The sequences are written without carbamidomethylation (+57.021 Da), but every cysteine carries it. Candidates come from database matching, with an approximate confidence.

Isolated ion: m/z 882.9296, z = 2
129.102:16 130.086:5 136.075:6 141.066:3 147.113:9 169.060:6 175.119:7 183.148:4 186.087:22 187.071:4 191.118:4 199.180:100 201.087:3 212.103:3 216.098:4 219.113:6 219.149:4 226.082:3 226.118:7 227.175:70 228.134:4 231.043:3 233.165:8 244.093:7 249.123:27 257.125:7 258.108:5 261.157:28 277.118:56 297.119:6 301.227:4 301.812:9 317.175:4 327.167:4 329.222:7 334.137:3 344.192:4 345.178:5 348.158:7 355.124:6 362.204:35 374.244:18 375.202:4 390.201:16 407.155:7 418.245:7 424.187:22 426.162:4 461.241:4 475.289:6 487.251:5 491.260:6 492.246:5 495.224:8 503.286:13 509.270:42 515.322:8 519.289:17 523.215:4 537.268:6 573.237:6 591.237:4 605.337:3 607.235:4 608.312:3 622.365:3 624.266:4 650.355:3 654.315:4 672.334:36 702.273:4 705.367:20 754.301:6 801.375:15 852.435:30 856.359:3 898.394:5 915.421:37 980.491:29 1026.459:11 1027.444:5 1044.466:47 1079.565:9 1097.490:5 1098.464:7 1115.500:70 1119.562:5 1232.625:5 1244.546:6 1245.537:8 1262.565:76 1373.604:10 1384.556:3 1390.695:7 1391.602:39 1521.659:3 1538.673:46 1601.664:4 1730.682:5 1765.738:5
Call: LIFEFAENEYFTNK - confident, 99%
Mods: none
Elemental formula: C84H117N17O25
Calculated mass: 1763.8407 Da
Cleavages seen: 12 of 13
From protein: Nucleosome assembly protein (SMACR_04506, A0A8S9A309)
Position in protein: 323-336
Protein's organism: Sordaria macrospora
Neutral mass: 1763.845 Da
Stretches of unproven order: none
What each peak is:
ion	m/z
a2	199.180
y10	1262.565
y9	1115.500
b2	227.175
internal-FE	277.118
y8	1044.466
y12	1538.673
y4	509.270
y11	1391.602
y7	915.421
y5	672.334
y3	362.204
y2	261.157
internal-FT	249.123
internal-FEF	424.187
b3	374.244
internal-IFE	390.201
y1-H2O	129.102
y6	801.375
b4	503.286
y8-H2O	1026.459
y11-H2O	1373.604
y1	147.113
y10-NH3	1245.537
internal-FEFA	495.224
internal-EN	244.093
internal-NEY	407.155
y9-NH3	1098.464
internal-EFA	348.158
internal-IFEF	537.268
internal-FA	219.113
a4	475.289
y10-H2O	1244.546
imm Y	136.075
y4-H2O	491.260
y7-NH3	898.394
y4-NH3	492.246
y8-NH3	1027.444
y1-NH3	130.086
y3-NH3	345.178
y9-H2O	1097.490
internal-TN	216.098
internal-FA-CO	191.118
y3-H2O	344.192
internal-EN-H2O	226.082
internal-AE	201.087
y12-NH3	1521.659
b5	650.355

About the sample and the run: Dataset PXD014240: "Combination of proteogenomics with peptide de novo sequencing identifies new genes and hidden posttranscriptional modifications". Taxonomy: Sordaria macrospora. Experimental condition: strain: R19027 (wild type); genotype: wild type; genome: PRJNA391581; material: mycelium; time: 7 days; medium: BMM liquid medium; method: trypsin digestion, pH 8. For digestion, trypsin was used.